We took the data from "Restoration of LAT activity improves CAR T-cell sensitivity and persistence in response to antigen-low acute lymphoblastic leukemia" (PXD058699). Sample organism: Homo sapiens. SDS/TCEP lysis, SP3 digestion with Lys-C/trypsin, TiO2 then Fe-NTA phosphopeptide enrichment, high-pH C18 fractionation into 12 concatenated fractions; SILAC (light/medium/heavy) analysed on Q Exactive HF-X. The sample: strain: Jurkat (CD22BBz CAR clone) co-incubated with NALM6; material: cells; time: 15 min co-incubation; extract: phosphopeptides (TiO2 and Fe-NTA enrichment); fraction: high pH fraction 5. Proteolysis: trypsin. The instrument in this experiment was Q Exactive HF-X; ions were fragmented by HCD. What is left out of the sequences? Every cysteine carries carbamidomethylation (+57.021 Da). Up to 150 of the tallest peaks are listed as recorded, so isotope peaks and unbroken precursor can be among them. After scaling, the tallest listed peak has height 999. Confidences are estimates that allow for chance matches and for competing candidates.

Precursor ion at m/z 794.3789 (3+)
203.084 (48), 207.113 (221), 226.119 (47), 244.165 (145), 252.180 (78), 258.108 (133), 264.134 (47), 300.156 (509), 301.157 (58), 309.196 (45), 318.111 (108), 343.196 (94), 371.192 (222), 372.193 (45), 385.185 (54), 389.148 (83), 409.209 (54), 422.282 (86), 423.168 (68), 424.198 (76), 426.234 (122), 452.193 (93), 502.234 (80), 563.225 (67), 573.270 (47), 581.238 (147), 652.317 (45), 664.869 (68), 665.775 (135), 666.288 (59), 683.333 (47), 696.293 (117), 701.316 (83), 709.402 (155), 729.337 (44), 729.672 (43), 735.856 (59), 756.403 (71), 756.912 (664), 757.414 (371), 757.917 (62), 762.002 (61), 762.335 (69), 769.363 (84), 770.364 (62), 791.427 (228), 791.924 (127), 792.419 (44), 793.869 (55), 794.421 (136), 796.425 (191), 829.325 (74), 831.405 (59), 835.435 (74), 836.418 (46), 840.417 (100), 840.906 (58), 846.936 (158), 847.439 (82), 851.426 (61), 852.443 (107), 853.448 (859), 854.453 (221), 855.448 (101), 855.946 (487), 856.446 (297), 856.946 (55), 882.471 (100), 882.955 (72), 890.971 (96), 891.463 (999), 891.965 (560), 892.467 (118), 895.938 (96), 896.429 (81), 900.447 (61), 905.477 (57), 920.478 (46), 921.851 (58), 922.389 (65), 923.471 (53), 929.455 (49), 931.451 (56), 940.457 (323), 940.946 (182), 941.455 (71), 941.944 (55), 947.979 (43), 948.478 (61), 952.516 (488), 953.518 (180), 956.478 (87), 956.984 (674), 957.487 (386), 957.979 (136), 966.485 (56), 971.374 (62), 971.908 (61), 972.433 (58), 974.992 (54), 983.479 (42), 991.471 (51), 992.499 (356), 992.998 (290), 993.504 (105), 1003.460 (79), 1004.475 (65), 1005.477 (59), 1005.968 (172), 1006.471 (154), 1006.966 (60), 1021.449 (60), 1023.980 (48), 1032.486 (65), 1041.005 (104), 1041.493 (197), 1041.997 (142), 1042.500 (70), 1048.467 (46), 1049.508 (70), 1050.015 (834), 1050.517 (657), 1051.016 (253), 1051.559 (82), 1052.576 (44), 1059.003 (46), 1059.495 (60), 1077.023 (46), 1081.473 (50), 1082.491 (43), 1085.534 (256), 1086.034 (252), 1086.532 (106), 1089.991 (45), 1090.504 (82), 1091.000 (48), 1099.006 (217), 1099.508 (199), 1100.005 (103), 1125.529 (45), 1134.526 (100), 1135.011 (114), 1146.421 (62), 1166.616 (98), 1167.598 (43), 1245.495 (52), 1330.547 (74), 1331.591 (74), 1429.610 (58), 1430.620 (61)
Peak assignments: 309.20 is y2, 422.28 is y3, 709.40 is y6, 796.43 is y7, 853.45 is y8, 952.52 is y9, 1166.62 is y11, 664.87 is y12^2+, 756.91 is y14^2+, 840.42 is y15^2+, 940.46 is y17^2+, 1005.97 is y18^2+, 1041.49 is y19^2+, 1099.01 is y20^2+, 1134.53 is y21^2+, 300.16 is b3, 371.19 is b4, 502.23 is b5, 573.27 is b6, 1330.55 is b12, 665.78 is b12^2+, 1429.61 is b13, 835.44 is y8-H2O, 836.42 is y8-NH3, 791.43 is y15-H3PO4^2+, 831.41 is y15-H2O^2+, 855.95 is y16-H3PO4^2+, 896.43 is y16-NH3^2+, 891.46 is y17-H3PO4^2+, 956.98 is y18-H3PO4^2+, 992.50 is y19-H3PO4^2+, 1032.49 is y19-H2O^2+, 1050.02 is y20-H3PO4^2+, 1089.99 is y20-H2O^2+, 1085.53 is y21-H3PO4^2+, 1125.53 is y21-H2O^2+, 971.91 is b19-NH3^2+, 343.20 is a4, 203.08 is internal AM, 258.11 is internal ADA, 318.11 is internal DAM, 389.15 is internal ADAM, 301.16 is b3 isotope, 372.19 is b4 isotope, 757.41 is y14^2+ isotope, 757.92 is y14^2+ 2nd isotope, 791.92 is y15-H3PO4^2+ isotope, 792.42 is y15-H3PO4^2+ 2nd isotope, 854.45 is y8 isotope, 856.45 is y16-H3PO4^2+ isotope, 856.95 is y16-H3PO4^2+ 2nd isotope, 891.97 is y17-H3PO4^2+ isotope, 892.47 is y17-H3PO4^2+ 2nd isotope, 953.52 is y9 isotope, 957.49 is y18-H3PO4^2+ isotope, 993.00 is y19-H3PO4^2+ isotope, 993.50 is y19-H3PO4^2+ 2nd isotope, 1006.47 is y18^2+ isotope, 1006.97 is y18^2+ 2nd isotope, 1042.00 is y19^2+ isotope, 1042.50 is y19^2+ 2nd isotope, 1050.52 is y20-H3PO4^2+ isotope, 1051.02 is y20-H3PO4^2+ 2nd isotope, 1086.03 is y21-H3PO4^2+ isotope, 1086.53 is y21-H3PO4^2+ 2nd isotope, 1099.51 is y20^2+ isotope, 1100.01 is y20^2+ 2nd isotope, 1430.62 is b13 isotope
Rank 1: LADAMAES(+79.97)PSR(+6.02)DVVGSGTELQR(+6.02)
Est. probability: 0.99
Modified residues: phosphorylation on S8, a heavy SILAC label on R11 and a heavy SILAC label on R22 | Theoretical neutral mass: 2380.1133 Da | Precursor error: +0.7 ppm | Share of listed intensity explained: 71% | Bonds covered: 17 of 21 | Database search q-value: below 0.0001 | Source protein: BCAS3 microtubule associated cell migration factor (BCAS3, Q9H6U6) | Protein positions: 862-883 | Taxon: Homo sapiens | Residues whose order the peaks leave open: P9-S10, G17-E19, Q21-R22